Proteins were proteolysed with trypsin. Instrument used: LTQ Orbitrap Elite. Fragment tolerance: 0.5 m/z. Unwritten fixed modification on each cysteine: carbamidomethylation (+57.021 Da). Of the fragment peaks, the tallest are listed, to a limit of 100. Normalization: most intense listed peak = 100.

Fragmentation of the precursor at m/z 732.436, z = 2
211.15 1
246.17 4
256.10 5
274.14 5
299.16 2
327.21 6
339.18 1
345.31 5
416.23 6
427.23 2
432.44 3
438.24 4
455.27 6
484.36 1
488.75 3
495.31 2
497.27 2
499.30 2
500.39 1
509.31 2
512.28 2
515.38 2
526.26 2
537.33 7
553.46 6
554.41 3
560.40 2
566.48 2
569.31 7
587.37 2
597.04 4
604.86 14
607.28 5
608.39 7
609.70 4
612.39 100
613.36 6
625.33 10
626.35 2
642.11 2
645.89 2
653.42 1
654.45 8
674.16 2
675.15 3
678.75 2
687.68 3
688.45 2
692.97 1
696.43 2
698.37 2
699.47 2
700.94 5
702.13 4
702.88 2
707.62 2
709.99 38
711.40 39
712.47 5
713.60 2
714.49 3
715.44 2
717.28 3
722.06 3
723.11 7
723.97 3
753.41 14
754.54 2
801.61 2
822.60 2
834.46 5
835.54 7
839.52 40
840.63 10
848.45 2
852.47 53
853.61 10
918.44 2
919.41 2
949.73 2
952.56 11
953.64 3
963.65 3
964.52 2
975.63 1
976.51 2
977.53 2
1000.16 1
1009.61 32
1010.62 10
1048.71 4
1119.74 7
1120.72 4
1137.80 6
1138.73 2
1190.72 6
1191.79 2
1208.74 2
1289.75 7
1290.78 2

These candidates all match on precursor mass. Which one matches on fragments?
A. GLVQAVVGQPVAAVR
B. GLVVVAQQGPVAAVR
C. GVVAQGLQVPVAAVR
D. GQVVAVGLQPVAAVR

GVVAQGLQVPVAAVR, choice C.

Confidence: 99%
Explained peaks: [(274.14, "y2"), (299.16, "a4"), (345.31, "y3"), (416.23, "y4"), (427.23, "a5"), (438.24, "b5-NH3"), (455.27, "b5"), (495.31, "b6-NH3"), (569.31, "y11++"), (604.86, "y12++"), (607.28, "b7-H2O"), (608.39, "b7-NH3"), (612.39, "y6"), (613.36, "y6 13C"), (625.33, "b7"), (626.35, "b7 13C"), (654.45, "y13++"), (711.40, "y7"), (712.47, "y7 13C"), (753.41, "b8"), (754.54, "b8 13C"), (834.46, "b9-H2O"), (835.54, "b9-NH3"), (839.52, "y8"), (840.63, "y8 13C"), (852.47, "b9"), (853.61, "b9 13C"), (952.56, "y9"), (953.64, "y9 13C"), (1009.61, "y10"), (1010.62, "y10 13C"), (1048.71, "b11"), (1137.80, "y11"), (1138.73, "y11 13C"), (1190.72, "b13"), (1191.79, "b13 13C"), (1208.74, "y12"), (1289.75, "b14")]